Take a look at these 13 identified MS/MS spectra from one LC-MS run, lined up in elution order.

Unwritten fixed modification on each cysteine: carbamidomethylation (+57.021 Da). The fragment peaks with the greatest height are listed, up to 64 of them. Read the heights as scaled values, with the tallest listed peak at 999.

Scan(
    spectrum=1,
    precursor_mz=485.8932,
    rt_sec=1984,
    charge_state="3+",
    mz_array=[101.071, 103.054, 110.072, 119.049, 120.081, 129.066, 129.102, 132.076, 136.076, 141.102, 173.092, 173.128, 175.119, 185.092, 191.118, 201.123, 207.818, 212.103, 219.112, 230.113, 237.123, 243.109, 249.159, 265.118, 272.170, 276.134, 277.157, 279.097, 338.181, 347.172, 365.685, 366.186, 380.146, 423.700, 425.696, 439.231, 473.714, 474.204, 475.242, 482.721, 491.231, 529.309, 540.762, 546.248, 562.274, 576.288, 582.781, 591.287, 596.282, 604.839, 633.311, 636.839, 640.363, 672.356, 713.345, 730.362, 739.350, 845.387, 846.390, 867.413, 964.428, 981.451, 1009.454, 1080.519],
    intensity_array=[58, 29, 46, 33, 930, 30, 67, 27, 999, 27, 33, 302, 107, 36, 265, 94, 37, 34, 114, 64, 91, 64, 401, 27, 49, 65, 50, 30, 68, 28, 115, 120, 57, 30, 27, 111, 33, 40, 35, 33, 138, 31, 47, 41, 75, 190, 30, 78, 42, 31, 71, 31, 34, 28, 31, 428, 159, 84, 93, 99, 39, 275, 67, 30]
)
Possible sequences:
1) FAGATYDPASHYR (99%)
Calculated mass: 1454.6579 Da
Mass error: -0.1 ppm
Source protein: Kynureninase (RAM_35725, A0A9R0P3I3)
Ion assignments: int AG-CO at 101.071 | imm(H) at 110.072 | imm(F) at 120.081 | int AG at 129.066 | imm(Y) at 136.076 | int AT at 173.092 | y1 at 175.119 | a2 at 191.118 | int GAT-H2O at 212.103 | b2 at 219.112 | int GAT at 230.113 | int TY-CO at 237.123 | int TY at 265.118 | b3 at 276.134 | int YD at 279.097 | y2 at 338.181 | b4 at 347.172 | y6(2+) at 365.685 | int TYD at 380.146 | y3 at 475.242 | y9-H2O(2+) at 546.248 | y4 at 562.274 | y5 at 633.311 | y6 at 730.362 | y7 at 845.387
Further peaks fit a co-eluting peptide: YLTVNQYHTYR (3+), giving b2 at 277.157 | y3 at 439.231 | y4 at 576.288 | y5 at 739.350 | y6 at 867.413 | y7 at 981.451 | y8 at 1080.519

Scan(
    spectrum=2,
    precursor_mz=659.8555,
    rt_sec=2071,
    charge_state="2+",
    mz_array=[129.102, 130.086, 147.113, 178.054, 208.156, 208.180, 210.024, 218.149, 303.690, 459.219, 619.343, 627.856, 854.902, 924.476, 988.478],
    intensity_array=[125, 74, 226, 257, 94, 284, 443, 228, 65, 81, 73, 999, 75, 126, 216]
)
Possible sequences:
1) RLEIEEM[+15.9949]ALAK (90%)
Calculated mass: 1317.6962 Da
Mass error: +0.2 ppm
Source protein: Chaperone protein ClpB (clpB, A0A9R0P8C6)
Ion assignments: y1-H2O at 129.102 | y1-NH3 at 130.086 | y1 at 147.113 | y2 at 218.149 | b7(2+) at 459.219 | precursor-CH4SO(2+) at 627.856 | b8-CH4SO at 924.476 | b8 at 988.478

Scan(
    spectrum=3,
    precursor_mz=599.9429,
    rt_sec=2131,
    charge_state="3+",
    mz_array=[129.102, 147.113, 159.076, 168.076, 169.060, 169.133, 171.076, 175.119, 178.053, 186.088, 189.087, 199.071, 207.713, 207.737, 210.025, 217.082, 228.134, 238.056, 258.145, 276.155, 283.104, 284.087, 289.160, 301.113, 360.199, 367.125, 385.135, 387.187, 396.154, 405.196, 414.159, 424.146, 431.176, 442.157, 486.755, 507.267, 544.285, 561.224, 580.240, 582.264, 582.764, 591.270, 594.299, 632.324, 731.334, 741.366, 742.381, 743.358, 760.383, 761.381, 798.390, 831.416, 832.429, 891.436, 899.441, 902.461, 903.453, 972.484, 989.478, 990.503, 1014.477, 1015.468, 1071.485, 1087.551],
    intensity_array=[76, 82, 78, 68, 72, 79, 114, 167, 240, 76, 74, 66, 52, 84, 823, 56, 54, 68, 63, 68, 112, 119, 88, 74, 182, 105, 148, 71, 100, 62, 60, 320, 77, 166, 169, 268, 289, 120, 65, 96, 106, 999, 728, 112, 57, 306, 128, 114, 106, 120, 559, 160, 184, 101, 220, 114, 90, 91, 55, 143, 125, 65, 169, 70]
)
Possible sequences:
1) QSSEFETSAAQNLEEK (90%)
Calculated mass: 1796.8065 Da
Mass error: +0.2 ppm
Source protein: UDP-galactopyranose mutase (RAM_01135, A0A9R0NQG3)
Ion assignments: y1-H2O at 129.102 | y1 at 147.113 | b2-NH3 at 199.071 | y2-H2O at 258.145 | y2 at 276.155 | y3-H2O at 387.187 | y3 at 405.196 | b4-H2O at 414.159 | b5-H2O at 561.224 | y5 at 632.324 | y6-H2O at 742.381 | y6-NH3 at 743.358 | y6 at 760.383 | y7 at 831.416 | y8 at 902.461 | y9 at 989.478

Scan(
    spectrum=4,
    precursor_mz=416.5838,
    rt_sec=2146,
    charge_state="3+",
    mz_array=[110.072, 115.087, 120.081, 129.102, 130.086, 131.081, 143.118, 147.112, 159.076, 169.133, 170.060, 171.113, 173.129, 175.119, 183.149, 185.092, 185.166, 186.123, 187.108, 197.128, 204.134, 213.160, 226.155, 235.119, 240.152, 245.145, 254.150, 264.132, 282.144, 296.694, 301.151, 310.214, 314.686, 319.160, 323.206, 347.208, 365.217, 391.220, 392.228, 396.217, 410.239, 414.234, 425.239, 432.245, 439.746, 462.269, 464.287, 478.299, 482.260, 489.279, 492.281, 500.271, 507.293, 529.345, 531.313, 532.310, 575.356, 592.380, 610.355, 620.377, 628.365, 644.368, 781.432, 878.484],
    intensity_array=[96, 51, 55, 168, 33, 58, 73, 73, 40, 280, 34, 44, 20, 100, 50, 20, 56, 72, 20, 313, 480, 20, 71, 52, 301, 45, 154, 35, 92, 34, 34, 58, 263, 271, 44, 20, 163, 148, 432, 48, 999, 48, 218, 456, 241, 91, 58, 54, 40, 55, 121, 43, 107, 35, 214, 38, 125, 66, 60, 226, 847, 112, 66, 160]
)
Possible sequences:
1) KPPSPLPVLDGK (99%)
Calculated mass: 1246.7285 Da
Mass error: +0.8 ppm
Source protein: Peptidase (RAM_47415, A0A9R0P7U6)
Ion assignments: y1-H2O at 129.102 | y1-NH3 at 130.086 | y1 at 147.112 | int PV-CO at 169.133 | int PS at 185.092 | int VL-CO at 185.166 | y2-H2O at 186.123 | y2-NH3 at 187.108 | int PV at 197.128 | y2 at 204.134 | int VL at 213.160 | b2 at 226.155 | b5-H2O(2+) at 245.145 | b5(2+) at 254.150 | int PPS-H2O at 264.132 | int PPS at 282.144 | y3-H2O at 301.151 | int LPV at 310.214 | y6(2+) at 314.686 | y3 at 319.160 | b3 at 323.206 | b4-H2O at 392.228 | b4 at 410.239 | y4-H2O at 414.234 | int PVLD at 425.239 | y4 at 432.245 | int PVLDG at 482.260 | b5-H2O at 489.279 | int PPSPL at 492.281 | b5 at 507.293 | y5 at 531.313 | a6 at 592.380 | y6-H2O at 610.355 | b6 at 620.377 | y6 at 628.365
Further peaks fit a co-eluting peptide: TGIVPHDQLLR (3+), giving b2 at 159.076 | y1 at 175.119 | y4 at 529.345 | y5 at 644.368 | y6 at 781.432 | y7 at 878.484

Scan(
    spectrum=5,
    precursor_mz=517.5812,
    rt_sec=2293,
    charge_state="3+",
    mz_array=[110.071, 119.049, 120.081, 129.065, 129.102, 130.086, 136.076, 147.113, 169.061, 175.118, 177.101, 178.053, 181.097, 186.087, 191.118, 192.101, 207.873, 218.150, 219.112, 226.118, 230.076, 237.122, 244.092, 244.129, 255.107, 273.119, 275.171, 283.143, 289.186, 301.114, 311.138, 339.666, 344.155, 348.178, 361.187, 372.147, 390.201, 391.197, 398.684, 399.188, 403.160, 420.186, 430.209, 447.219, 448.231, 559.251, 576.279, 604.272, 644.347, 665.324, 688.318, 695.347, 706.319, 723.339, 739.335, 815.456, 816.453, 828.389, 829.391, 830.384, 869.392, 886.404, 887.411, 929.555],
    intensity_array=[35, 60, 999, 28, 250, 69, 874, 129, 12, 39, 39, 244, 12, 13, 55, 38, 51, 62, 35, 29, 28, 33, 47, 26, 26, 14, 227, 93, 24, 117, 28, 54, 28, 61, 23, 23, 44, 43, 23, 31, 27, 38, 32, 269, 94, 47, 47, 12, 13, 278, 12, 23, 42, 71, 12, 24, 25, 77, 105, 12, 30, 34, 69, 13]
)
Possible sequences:
1) FKDQGFYFAGDGAK (99%)
Calculated mass: 1549.7201 Da
Mass error: +1.0 ppm
Source protein: Acetyl-coenzyme A synthetase (acsA, A0A9R0P7A7)
Ion assignments: imm(F) at 120.081 | int AG at 129.065 | y1-H2O at 129.102 | y1-NH3 at 130.086 | imm(Y) at 136.076 | y1 at 147.113 | int QG at 186.087 | int FA-CO at 191.118 | y2 at 218.150 | int FA at 219.112 | int GDG at 230.076 | int DQ at 244.092 | int KD at 244.129 | y3 at 275.171 | int FY-CO at 283.143 | int DQG at 301.114 | int FY at 311.138 | y4 at 390.201 | b3 at 391.197 | y5 at 447.219 | b5-NH3 at 559.251 | b5 at 576.279 | y7 at 665.324 | a6 at 695.347 | b6-NH3 at 706.319 | b6 at 723.339 | y8 at 828.389 | b7 at 886.404

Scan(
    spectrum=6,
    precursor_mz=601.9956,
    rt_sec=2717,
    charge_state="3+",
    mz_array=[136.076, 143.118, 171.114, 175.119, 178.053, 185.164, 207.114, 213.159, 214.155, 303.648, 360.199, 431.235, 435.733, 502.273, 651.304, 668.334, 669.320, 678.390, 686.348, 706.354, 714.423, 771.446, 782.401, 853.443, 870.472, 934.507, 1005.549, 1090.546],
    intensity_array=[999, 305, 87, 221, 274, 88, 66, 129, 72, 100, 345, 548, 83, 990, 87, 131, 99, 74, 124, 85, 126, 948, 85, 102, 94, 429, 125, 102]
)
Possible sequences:
1) QITGNTALAYGIVAAGQR (99%)
Calculated mass: 1802.9639 Da
Mass error: +0.6 ppm
Source protein: 2-oxoglutarate ferredoxin oxidoreductase subunit alpha (RAM_02775, A0A9R0NR10)
Ion assignments: imm(Y) at 136.076 | int GI-CO at 143.118 | int GI at 171.114 | y1 at 175.119 | int IV-CO at 185.164 | int IV at 213.159 | a2 at 214.155 | y3 at 360.199 | y4 at 431.235 | y5 at 502.273 | b7-H2O at 668.334 | b7-NH3 at 669.320 | b7 at 686.348 | y7 at 714.423 | y8 at 771.446 | b8-NH3 at 782.401 | b9-NH3 at 853.443 | b9 at 870.472 | y9 at 934.507 | y10 at 1005.549 | b11 at 1090.546

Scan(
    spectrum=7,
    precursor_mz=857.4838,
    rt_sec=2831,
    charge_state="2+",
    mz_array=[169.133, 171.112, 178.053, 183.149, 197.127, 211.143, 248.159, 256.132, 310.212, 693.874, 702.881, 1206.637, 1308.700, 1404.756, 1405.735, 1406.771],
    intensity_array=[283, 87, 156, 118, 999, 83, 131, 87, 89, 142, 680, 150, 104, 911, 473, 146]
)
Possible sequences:
1) VPIPTGSATDLTVTLTK (90%)
Calculated mass: 1712.9560 Da
Mass error: -1.7 ppm
Source protein: Glyceraldehyde-3-phosphate dehydrogenase (RAM_14220, A0A9R0NVE4)
Ion assignments: a2 at 169.133 | int PI-CO at 183.149 | b2 at 197.127 | int PI at 211.143 | y2 at 248.159 | b3 at 310.212 | y14-H2O(2+) at 693.874 | y14(2+) at 702.881 | y12 at 1206.637 | y14 at 1404.756

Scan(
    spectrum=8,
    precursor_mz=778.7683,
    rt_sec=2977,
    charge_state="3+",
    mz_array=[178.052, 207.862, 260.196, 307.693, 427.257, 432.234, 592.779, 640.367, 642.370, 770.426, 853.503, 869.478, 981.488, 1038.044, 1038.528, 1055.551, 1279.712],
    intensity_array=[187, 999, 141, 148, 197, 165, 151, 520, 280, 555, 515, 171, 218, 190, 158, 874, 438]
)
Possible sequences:
1) RFQPIQVGEPSLEHTIEILK (90%)
Calculated mass: 2333.2743 Da
Mass error: +3.7 ppm
Source protein: ATP-dependent Clp protease ATP-binding subunit ClpC (RAM_44790, A0A9R0P745)
Ion assignments: y2 at 260.196 | y7(2+) at 427.257 | b3 at 432.234 | y11(2+) at 640.367 | b5 at 642.370 | b6 at 770.426 | y7 at 853.503 | b7 at 869.478 | b17(2+) at 981.488 | b18(2+) at 1038.044 | b9-NH3 at 1038.528 | b9 at 1055.551 | y11 at 1279.712

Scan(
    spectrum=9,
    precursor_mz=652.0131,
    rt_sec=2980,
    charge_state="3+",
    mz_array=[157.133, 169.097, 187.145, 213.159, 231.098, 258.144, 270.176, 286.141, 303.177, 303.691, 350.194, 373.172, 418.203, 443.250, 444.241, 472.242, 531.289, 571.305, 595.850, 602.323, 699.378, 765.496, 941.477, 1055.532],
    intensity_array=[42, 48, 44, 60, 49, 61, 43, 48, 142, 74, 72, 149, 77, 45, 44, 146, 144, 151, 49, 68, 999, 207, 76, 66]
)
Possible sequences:
1) SGLDVVITEVNQPALDAGR (99%)
Calculated mass: 1953.0167 Da
Mass error: +0.4 ppm
Source protein: 3-hydroxybutyryl-CoA dehydrogenase (RAM_46290, A0A9R0P7E9)
Ion assignments: int PA at 169.097 | int VI at 213.159 | int TE at 231.098 | b3 at 258.144 | int GLD at 286.141 | y3 at 303.177 | y7(2+) at 350.194 | b4 at 373.172 | y4 at 418.203 | int VITE at 443.250 | b5 at 472.242 | y5 at 531.289 | b6 at 571.305 | y6 at 602.323 | y7 at 699.378 | y9 at 941.477

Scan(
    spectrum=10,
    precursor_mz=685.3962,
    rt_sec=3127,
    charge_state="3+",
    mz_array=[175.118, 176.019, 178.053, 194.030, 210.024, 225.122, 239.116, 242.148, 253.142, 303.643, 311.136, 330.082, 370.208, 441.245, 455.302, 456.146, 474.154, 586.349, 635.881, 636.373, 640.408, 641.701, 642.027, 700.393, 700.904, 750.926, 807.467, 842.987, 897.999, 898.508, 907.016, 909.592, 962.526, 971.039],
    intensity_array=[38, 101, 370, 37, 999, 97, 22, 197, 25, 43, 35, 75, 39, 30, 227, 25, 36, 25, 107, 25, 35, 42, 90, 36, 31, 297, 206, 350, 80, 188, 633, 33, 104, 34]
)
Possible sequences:
1) IQQAITEVFDLRPAAIIR (99%)
Calculated mass: 2053.1684 Da
Mass error: -0.8 ppm
Source protein: S-adenosylmethionine synthase (metK, A0A9R0NVA1)
Ion assignments: y1 at 175.118 | b2-NH3 at 225.122 | b2 at 242.148 | b3 at 370.208 | b4 at 441.245 | y8(2+) at 455.302 | y10(2+) at 586.349 | y11(2+) at 635.881 | y6 at 640.408 | y12(2+) at 700.393 | y13(2+) at 750.926 | y14(2+) at 807.467 | y15(2+) at 842.987 | y16-H2O(2+) at 897.999 | y16-NH3(2+) at 898.508 | y16(2+) at 907.016 | y8 at 909.592 | y17-NH3(2+) at 962.526 | y17(2+) at 971.039

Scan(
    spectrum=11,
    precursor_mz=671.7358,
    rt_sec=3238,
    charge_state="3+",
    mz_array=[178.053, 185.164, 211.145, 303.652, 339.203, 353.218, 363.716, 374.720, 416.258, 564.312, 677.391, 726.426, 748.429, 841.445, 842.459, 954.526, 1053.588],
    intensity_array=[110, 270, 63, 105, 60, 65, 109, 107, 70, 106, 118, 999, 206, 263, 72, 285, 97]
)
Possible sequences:
1) VIPLAAPNLAVLDPNVAVAR (90%)
Calculated mass: 2012.1782 Da
Mass error: +3.6 ppm
Source protein: ATPase (RAM_43965, A0A9R0P6T5)
Ion assignments: a2 at 185.164 | int IP at 211.145 | int PLAA at 353.218 | y7(2+) at 363.716 | y4 at 416.258 | int PLAAPN at 564.312 | y7 at 726.426 | y8 at 841.445 | y9 at 954.526 | y10 at 1053.588

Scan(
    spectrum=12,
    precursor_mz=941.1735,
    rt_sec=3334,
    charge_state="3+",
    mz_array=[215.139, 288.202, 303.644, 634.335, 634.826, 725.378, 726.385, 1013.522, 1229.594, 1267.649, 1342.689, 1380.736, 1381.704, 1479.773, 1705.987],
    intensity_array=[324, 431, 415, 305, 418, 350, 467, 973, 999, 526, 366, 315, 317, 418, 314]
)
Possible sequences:
1) TLLEPLREEADLVLDTSSLSVHDLR (90%)
Calculated mass: 2820.4869 Da
Mass error: +4.2 ppm
Source protein: GlmZ(SRNA)-inactivating NTPase (RAM_14125, A0A9R0NVC5)
Ion assignments: b2 at 215.139 | y2 at 288.202 | b11(2+) at 634.335 | y6 at 726.385 | y9 at 1013.522 | y11 at 1229.594 | b11 at 1267.649 | y12 at 1342.689 | b12 at 1380.736 | b13 at 1479.773

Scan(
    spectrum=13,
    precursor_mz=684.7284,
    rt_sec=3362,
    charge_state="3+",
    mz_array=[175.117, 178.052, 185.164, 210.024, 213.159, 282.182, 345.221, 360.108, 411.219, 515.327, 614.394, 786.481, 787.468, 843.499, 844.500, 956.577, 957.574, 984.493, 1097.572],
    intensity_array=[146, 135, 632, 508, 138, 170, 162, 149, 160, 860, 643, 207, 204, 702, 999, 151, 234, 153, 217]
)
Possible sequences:
1) VLDTPLAESGIIGTAVGLAVR (90%)
Calculated mass: 2051.1627 Da
Mass error: +0.3 ppm
Source protein: Pyruvate dehydrogenase E1 component subunit beta (RAM_47270, A0A9R0UE81)
Ion assignments: y1 at 175.117 | a2 at 185.164 | b2 at 213.159 | int PLA at 282.182 | y3 at 345.221 | b4-H2O at 411.219 | y5 at 515.327 | y6 at 614.394 | y8 at 786.481 | y9 at 843.499 | y10 at 956.577

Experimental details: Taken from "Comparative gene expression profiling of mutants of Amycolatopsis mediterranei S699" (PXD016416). The sample originates from Amycolatopsis mediterranei S699. The sample: material: cells. Enzymatic digestion was performed using trypsin. Data acquired on Q Exactive.